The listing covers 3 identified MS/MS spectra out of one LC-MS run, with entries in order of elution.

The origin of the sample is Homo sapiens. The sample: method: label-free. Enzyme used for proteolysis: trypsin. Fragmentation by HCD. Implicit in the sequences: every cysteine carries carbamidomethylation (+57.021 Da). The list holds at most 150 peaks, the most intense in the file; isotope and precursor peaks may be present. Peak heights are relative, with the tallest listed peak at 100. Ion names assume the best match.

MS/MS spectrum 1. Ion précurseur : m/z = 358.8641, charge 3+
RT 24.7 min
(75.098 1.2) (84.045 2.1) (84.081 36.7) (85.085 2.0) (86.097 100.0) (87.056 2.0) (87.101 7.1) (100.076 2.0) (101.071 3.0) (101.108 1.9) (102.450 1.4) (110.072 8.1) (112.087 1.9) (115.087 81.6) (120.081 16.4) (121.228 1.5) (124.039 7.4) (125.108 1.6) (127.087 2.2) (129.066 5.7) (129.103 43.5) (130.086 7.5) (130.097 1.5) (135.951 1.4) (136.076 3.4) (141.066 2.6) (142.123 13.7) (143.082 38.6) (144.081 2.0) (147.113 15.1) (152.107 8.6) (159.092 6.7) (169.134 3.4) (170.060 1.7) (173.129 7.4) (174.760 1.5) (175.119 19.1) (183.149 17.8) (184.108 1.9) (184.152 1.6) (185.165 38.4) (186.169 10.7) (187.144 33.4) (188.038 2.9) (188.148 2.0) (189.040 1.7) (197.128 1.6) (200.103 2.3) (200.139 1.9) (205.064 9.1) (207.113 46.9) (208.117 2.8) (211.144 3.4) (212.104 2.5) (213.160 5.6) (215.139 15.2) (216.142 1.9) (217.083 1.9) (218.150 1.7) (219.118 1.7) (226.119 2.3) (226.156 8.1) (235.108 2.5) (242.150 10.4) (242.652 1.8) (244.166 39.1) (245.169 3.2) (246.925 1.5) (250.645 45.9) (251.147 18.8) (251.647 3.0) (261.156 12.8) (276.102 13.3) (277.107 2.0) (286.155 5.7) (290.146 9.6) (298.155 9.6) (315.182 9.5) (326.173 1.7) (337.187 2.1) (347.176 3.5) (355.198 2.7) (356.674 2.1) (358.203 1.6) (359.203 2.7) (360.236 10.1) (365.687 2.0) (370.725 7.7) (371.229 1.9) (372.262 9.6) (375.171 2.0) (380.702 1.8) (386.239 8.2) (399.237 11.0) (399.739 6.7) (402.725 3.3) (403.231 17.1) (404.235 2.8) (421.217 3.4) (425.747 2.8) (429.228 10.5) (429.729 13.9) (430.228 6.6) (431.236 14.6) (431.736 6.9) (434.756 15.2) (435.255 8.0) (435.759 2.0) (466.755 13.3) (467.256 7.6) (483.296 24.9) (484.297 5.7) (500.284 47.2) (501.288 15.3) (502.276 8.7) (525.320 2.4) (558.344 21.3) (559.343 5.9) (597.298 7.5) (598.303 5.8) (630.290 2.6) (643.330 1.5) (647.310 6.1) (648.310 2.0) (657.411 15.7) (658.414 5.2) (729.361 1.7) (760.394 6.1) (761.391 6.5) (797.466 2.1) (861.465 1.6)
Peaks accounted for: immonium K-NH3 (84.081); immonium K-NH3 isotope (85.085); immonium K (101.108); a2 (115.087); y1-H2O (129.103); y1-NH3 (130.086); b2 (143.082); y1 (147.113); immonium W (159.092); int(AAG) (200.103); y2-H2O (226.156); y2 (244.166); y2 isotope (245.169); int(AGM[+15.9949]) (276.102); int(AGM[+15.9949]) isotope (277.107); y6-CH4SO²⁺ (370.725); y6-CH4SO²⁺ isotope (371.229); y3 (372.262); int(AGM[+15.9949]V) (375.171); y7-CH4SO²⁺ (399.237); y7-CH4SO²⁺ isotope (399.739); y6²⁺ (402.725); y7²⁺ (431.236); y7²⁺ isotope (431.736); y8-CH4SO²⁺ (434.756); y8-CH4SO²⁺ isotope (435.255); y8-CH4SO²⁺ 2nd isotope (435.759); y8²⁺ (466.755); y8²⁺ isotope (467.256); y9²⁺ (502.276); y4 (558.344); y4 isotope (559.343); y5 (657.411); y5 isotope (658.414); y7-CH4SO (797.466); y7 (861.465)
Interpretation: AAAGM[+15.9949]VWKPK (99%)
Chemical formula: C49H79N13O12S | Matched intensity: 37%

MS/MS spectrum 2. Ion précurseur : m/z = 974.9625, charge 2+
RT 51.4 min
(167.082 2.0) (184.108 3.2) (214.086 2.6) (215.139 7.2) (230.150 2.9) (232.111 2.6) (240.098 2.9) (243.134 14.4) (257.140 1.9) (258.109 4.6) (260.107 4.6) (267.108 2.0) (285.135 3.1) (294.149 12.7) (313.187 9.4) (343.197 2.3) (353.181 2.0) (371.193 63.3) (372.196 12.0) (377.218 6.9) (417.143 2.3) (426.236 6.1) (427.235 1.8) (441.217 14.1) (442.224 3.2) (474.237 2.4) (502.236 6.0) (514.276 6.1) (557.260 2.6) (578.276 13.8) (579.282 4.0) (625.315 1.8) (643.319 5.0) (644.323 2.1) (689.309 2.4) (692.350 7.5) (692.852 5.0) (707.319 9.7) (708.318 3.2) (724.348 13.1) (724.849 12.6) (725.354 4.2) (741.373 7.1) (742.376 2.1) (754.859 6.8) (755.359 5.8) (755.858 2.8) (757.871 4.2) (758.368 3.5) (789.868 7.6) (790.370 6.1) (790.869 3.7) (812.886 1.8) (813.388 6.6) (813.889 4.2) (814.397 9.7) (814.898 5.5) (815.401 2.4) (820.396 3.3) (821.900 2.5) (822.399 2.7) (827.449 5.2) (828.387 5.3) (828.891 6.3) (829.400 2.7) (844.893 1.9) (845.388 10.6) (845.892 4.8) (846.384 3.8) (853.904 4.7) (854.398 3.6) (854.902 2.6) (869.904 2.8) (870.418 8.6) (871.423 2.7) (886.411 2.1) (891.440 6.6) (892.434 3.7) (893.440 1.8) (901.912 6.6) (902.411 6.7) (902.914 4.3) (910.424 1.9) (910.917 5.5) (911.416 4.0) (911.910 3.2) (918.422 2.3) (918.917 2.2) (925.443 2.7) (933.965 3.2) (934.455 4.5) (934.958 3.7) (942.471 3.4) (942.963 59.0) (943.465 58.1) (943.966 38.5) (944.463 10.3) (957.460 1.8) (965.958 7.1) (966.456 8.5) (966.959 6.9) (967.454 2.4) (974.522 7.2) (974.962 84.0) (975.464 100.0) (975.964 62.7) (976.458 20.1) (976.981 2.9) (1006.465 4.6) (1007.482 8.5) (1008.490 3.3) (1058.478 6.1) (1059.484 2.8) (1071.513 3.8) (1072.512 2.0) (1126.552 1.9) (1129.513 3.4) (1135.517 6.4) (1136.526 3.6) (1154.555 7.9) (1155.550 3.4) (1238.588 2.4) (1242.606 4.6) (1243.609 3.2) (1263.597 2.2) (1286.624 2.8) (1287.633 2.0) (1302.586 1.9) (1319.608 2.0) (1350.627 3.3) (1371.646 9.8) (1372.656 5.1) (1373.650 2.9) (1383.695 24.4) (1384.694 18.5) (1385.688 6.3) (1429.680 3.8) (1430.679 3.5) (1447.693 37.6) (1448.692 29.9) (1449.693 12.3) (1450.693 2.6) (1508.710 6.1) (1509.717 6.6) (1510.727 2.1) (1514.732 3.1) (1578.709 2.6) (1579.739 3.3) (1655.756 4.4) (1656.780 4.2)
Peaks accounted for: a2 (215.139); y2-CH4SO (230.150); int(QM-CO) (232.111); int(EQ-H2O) (240.098); b2 (243.134); int(HF-CO) (257.140); int(EQ) (258.109); int(QM) (260.107); int(EH) (267.108); int(HF) (285.135); y2 (294.149); int(PSK) (313.187); a3 (343.197); b3-H2O (353.181); b3 (371.193); b3 isotope (372.196); y3-CH4SO (377.218); y3 (441.217); y3 isotope (442.224); a4 (474.237); b4 (502.236); y4-CH4SO (514.276); int(PSKED) (557.260); y4 (578.276); y4 isotope (579.282); y5-CH4SO (643.319); y5-CH4SO isotope (644.323); y5-H2O (689.309); y12-CH4SO²⁺ (692.350); y12-CH4SO²⁺ isotope (692.852); y5 (707.319); y5 isotope (708.318); y12²⁺ (724.348); y12²⁺ isotope (724.849); y12²⁺ 2nd isotope (725.354); b13²⁺ (754.859); b13²⁺ isotope (755.359); b13²⁺ 2nd isotope (755.858); y13-CH4SO²⁺ (757.871); y13-CH4SO²⁺ isotope (758.368); y13²⁺ (789.868); y13²⁺ isotope (790.370); y13²⁺ 2nd isotope (790.869); y6 (820.396); y14-CH4SO²⁺ (821.900); y14-CH4SO²⁺ isotope (822.399); b14²⁺ (828.387); b14²⁺ isotope (828.891); b14²⁺ 2nd isotope (829.400); y14-H2O²⁺ (844.893); y14-NH3²⁺ (845.388); y14-NH3²⁺ isotope (845.892); y14²⁺ (853.904); y7 (891.440); b15²⁺ (901.912); b15²⁺ isotope (902.411); b15²⁺ 2nd isotope (902.914); y15²⁺ (918.422); y15²⁺ isotope (918.917); b8-H2O (925.443); y8-CH4SO (942.471); parent-CH4SO²⁺ (942.963); parent-CH4SO²⁺ isotope (943.465); parent-CH4SO²⁺ 2nd isotope (943.966); parent-CH4SO²⁺ 3rd isotope (944.463); parent-H2O²⁺ (965.958); parent-H2O²⁺ isotope (966.456); parent-H2O²⁺ 2nd isotope (966.959); parent-H2O²⁺ 3rd isotope (967.454); parent²⁺ (974.962); parent²⁺ isotope (975.464); parent²⁺ 2nd isotope (975.964); parent²⁺ 3rd isotope (976.458); y8 (1006.465); b9 (1058.478); b9 isotope (1059.484); y9-CH4SO (1071.513); y9-CH4SO isotope (1072.512); b10 (1129.513); y9 (1135.517); y9 isotope (1136.526); b11 (1242.606); b11 isotope (1243.609); y10 (1263.597); y11 (1350.627); b12 (1371.646); b12 isotope (1372.656); b12 2nd isotope (1373.650); y12-CH4SO (1383.695); y12-CH4SO isotope (1384.694); y12-CH4SO 2nd isotope (1385.688); y12-H2O (1429.680); y12-H2O isotope (1430.679); y12 (1447.693); y12 isotope (1448.692); y12 2nd isotope (1449.693); y12 3rd isotope (1450.693); b13 (1508.710); b13 isotope (1509.717); b13 2nd isotope (1510.727); y13-CH4SO (1514.732); y13 (1578.709); b14 (1655.756)
Interpretation: LEQMPSKEDAIEHFM[+15.9949]K (99%)
Chemical formula: C84H133N21O28S2 | Matched intensity: 86%

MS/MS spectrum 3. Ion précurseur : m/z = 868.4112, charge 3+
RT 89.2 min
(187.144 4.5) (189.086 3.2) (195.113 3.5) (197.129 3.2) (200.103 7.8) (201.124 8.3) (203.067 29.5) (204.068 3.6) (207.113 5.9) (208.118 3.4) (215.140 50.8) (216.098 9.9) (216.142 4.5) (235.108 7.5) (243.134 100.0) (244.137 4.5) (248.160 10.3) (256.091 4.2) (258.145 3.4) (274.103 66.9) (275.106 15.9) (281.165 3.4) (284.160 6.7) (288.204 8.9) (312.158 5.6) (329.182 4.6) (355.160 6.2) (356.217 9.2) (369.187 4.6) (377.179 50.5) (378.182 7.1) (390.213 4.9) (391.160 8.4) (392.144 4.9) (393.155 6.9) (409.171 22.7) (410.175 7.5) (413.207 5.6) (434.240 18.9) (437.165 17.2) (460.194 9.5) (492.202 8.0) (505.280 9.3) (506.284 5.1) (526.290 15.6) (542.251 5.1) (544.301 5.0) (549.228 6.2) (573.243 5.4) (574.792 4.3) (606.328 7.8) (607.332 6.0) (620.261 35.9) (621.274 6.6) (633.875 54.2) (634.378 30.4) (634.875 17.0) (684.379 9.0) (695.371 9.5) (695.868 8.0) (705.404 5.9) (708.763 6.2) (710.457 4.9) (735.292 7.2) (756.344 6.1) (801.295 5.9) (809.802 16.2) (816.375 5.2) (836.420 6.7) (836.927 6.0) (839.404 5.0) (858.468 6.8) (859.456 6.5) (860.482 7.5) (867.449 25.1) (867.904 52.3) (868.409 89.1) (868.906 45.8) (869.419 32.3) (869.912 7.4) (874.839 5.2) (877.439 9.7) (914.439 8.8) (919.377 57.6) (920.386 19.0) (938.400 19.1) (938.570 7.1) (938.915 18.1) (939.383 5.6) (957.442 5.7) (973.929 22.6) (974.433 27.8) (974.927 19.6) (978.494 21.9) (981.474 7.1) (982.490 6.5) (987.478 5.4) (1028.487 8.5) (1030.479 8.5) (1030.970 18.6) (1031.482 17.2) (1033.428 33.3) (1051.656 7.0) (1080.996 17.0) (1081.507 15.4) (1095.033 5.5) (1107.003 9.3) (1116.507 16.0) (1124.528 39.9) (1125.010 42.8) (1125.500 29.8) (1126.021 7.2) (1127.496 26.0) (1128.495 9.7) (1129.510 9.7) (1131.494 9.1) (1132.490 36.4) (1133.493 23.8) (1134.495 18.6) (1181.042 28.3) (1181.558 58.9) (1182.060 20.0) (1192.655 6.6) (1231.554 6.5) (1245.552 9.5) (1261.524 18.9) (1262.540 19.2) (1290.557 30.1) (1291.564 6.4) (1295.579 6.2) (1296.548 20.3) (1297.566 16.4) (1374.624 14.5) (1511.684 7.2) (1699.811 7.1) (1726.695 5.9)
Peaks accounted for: int(ST) (189.086); int(IS) (201.124); int(SD) (203.067); int(SD) isotope (204.068); a2 (215.140); a2 isotope (216.142); b2 (243.134); b2 isotope (244.137); int(SDA-H2O) (256.091); int(SDA) (274.103); int(SDA) isotope (275.106); b3 (356.217); y3 (377.179); y3 isotope (378.182); y9²⁺ (460.194); y4 (492.202); b5-H2O (526.290); b5 (544.301); y5 (549.228); y6 (620.261); y7 (735.292); y14²⁺ (756.344); parent³⁺ (868.409); y9 (919.377); y9 isotope (920.386); y17²⁺ (938.400); y18²⁺ (973.929); y18²⁺ isotope (974.433); y18²⁺ 2nd isotope (974.927); y19²⁺ (1030.479); y10 (1033.428); y20²⁺ (1080.996); y20²⁺ isotope (1081.507); y21²⁺ (1124.528); y11 (1132.490); y11 isotope (1133.493); y11 2nd isotope (1134.495); y22²⁺ (1181.042); y23²⁺ (1245.552); y12 (1261.524); y13 (1374.624); y14 (1511.684)
Interpretation: IEISTIASNYHLEVNPSDAGN[+0.9840]SDR (99%)
Chemical formula: C109H171N31O43 | Matched intensity: 46%